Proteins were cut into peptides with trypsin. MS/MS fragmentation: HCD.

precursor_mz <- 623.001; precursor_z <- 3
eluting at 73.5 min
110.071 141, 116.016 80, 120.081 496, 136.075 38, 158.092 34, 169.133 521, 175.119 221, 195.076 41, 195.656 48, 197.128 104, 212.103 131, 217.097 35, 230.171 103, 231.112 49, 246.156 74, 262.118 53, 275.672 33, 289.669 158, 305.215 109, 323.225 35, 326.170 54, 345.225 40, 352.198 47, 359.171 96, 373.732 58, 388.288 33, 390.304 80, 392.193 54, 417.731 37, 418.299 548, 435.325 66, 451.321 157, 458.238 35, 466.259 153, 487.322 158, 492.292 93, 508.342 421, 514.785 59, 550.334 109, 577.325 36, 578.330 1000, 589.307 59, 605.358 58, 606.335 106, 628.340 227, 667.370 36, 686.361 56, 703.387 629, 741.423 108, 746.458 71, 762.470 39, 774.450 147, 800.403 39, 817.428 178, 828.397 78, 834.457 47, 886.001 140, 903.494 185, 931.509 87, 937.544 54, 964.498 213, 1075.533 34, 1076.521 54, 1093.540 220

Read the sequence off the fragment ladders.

Charge 3+ and m/z 623.001 put the neutral mass of the precursor at 1865.981 Da.

y series read C-terminus first; origin at water plus a proton (19.018):
y1 175.119: +156.101 = R
y2 246.156: +71.037 = A
y3 345.225: +99.069 = V
y4 492.292: +147.067 = F
y5 606.335: +114.043 = N
y6 703.387: +97.052 = P
y7 817.428: +114.041 = N
y8 964.498: +147.070 = F
y9 1093.540: +129.042 = E
MH+ exceeds the last y ion by 773.45, corresponding to a gap, not read here

From a start of one proton (1.007), the b ions read from the N-terminal end:
b1 418.299: +417.292 = L/I with the terminal +304.21
b2 578.330: +160.031 = C(+57.02)
b4 774.450: +196.120 = maybe P + V; order not shown
b5 903.494: +129.044 = E

Partial sequence: [+304.2071]-LC[+57.0215][gap 196.120]EFNPNFVAR. Each L may be isoleucine.

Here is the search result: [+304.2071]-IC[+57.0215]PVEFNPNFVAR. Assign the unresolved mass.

196.120: PV, 196.121 by calculation
The peptide's calculated mass is 1865.978 Da.

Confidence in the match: 99%
Fragment annotation:
b2: 578.330
y6: 703.387
b1: 418.299
internal PV-CO: 169.133
Imm-F: 120.081
y1: 175.119
y9: 1093.540
y8: 964.498
b5: 903.494
y7: 817.428
b4: 774.450
internal NP: 212.103
a2: 550.334
intact tag: 305.215
y5: 606.335
internal PV: 197.128
internal FNP: 359.171
y4: 492.292
a1: 390.304
y2: 246.156
a4: 746.458
y5-NH3: 589.307
y6-NH3: 686.361
y9-NH3: 1076.521
internal PVE: 326.170
internal FN: 262.118
y6^2: 352.198
y3: 345.225
y7-NH3: 800.403
internal PNFV: 458.238
y9-H2O: 1075.533
y1-NH3: 158.092